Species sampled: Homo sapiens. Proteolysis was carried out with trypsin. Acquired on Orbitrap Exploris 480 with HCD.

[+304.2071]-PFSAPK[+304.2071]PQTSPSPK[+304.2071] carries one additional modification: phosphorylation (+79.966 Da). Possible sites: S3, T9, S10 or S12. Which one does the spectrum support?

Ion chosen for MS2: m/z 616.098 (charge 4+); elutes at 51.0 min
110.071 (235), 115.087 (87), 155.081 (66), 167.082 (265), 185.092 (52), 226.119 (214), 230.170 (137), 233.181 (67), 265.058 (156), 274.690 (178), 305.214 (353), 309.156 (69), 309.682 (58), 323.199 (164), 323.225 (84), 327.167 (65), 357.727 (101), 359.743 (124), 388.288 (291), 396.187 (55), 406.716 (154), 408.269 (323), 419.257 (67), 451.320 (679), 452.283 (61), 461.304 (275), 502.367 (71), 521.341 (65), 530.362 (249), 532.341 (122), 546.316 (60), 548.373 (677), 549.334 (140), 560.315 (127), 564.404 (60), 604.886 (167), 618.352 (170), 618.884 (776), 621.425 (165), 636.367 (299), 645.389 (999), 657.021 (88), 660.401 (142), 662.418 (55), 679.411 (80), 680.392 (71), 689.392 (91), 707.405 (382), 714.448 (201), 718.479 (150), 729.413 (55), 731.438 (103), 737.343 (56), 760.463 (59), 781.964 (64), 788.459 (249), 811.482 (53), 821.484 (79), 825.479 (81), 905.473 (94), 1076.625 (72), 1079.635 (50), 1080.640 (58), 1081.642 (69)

The signal assigned to y4^2+ at 406.716 and b10^2+ at 825.479 is compatible with S12 and not with S10. The site that agrees with y4^2+ at 406.716, b9^2+ at 781.964 and b10^2+ at 825.479 is S12 and not T9. A modification at S12 accounts for y4^2+ at 406.716, b6^2+ at 618.884 and b3 at 636.367, whereas one at S3 does not. The modified residue is S12: [+304.2071]-PFSAPK[+304.2071]PQTSPS[+79.9663]PK[+304.2071].

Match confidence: secure, 99%
Assignments: 274.690 (y2^2+), 305.214 (cleaved tag), 309.156 (internal PQT-H2O), 327.167 (internal PQT), 357.727 (y4-H3PO4^2+), 406.716 (y4^2+), 451.320 (y1), 521.341 (a2), 530.362 (y2-H2O), 548.373 (y2), 549.334 (b2), 618.352 (b3-H2O), 618.884 (b6^2+), 636.367 (b3), 679.411 (a4), 689.392 (b4-H2O), 707.405 (b4), 714.448 (y4-H3PO4), 731.438 (b8^2+), 781.964 (b9^2+), 825.479 (b10^2+)